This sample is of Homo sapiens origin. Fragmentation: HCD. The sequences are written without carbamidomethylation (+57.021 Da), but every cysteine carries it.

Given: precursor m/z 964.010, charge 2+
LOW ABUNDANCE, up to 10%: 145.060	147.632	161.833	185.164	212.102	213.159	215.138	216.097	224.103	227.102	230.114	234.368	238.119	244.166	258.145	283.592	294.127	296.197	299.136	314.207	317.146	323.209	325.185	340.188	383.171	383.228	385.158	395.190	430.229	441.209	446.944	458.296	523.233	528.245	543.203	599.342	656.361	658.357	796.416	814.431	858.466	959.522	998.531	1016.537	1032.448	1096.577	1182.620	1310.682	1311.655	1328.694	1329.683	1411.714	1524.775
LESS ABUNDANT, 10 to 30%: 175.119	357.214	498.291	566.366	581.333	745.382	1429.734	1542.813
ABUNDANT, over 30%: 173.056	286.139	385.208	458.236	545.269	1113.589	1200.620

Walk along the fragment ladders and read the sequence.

Precursor (2+) at m/z 964.010: neutral mass 1926.005 Da.

With water plus a proton (19.018) as the starting point, the y ladder from the C-terminus reads:
y1 175.119: +156.101 = R
y ion 458.236: +283.117 = a gap that may be P + W (this step gives no order)
y ion 545.269: +87.033 = S
y ion 658.357: +113.088 = L/I
y ion 745.382: +87.025 = S
y ion 858.466: +113.084 = L/I
y ion 959.522: +101.056 = T
y ion 1016.537: +57.015 = G
y ion 1113.589: +97.052 = P
y ion 1200.620: +87.031 = S
y ion 1328.694: +128.074 = Q
y ion 1429.734: +101.040 = T
y ion 1542.813: +113.079 = L/I
Beyond the last y ion, up to the whole peptide (MH+): 384.20 = an unread stretch

b-ion series, N-terminus onward, starting at 1.007 (a proton):
b ion 173.056: +172.049 = a gap that may be D + G (this step gives no order)
b ion 286.139: +113.083 = L/I
b ion 385.208: +99.069 = V
b ion 498.291: +113.083 = L/I
b ion 599.342: +101.051 = T
b ion 814.431: +215.089 = a gap that may be N + T, or Q + S (this step gives no order)

Together the steps give (172.049 Da)LVLTQSPGTLSLS(283.117 Da)R, with each open stretch written as its mass. Each L may be isoleucine.

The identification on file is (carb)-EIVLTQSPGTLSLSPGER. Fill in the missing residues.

The gap of 172.049 is (carb)-E, calculated 172.048.
The gap of 283.117 is PGE, calculated 283.117.
The whole peptide comes to 1926.006 Da, against 1926.005 measured.

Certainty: 0.99
Identified fragments:
- b_2+, 286.139
- b_3+, 385.208
- y_11+, 1113.589
- b_1+, 173.056
- y_12+, 1200.620
- y_4+, 458.236
- y_5+, 545.269
- y_14+, 1429.734
- b_4+, 498.291
- y_7+, 745.382
- y_15+, 1542.813
- y_1+, 175.119
- a_3+, 357.214
- b_5-H2O+, 581.333
- b_5+, 599.342
- y_13+, 1328.694
- internal IV, 213.159
- y_13-NH3+, 1311.655
- a_2+, 258.145
- y_10+, 1016.537
- y_6+, 658.357
- internal LT, 215.138
- y_8+, 858.466
- internal TQS, 317.146
- internal TQ, 230.114
- y_4-NH3+, 441.209
- y_9+, 959.522
- y_14-H2O+, 1411.714
- internal QS, 216.097
- internal VLT-H2O, 296.197
- internal VLT, 314.207
- internal LTQS, 430.229
- internal IV-CO, 185.164
- y_5-NH3+, 528.245
- b_7-H2O+, 796.416
- y_11-NH3+, 1096.577
- internal TQS-H2O, 299.136
- y_13-H2O+, 1310.682
- b_7+, 814.431
- y_10-H2O+, 998.531
- internal TQ-H2O, 212.102
- a_1+, 145.060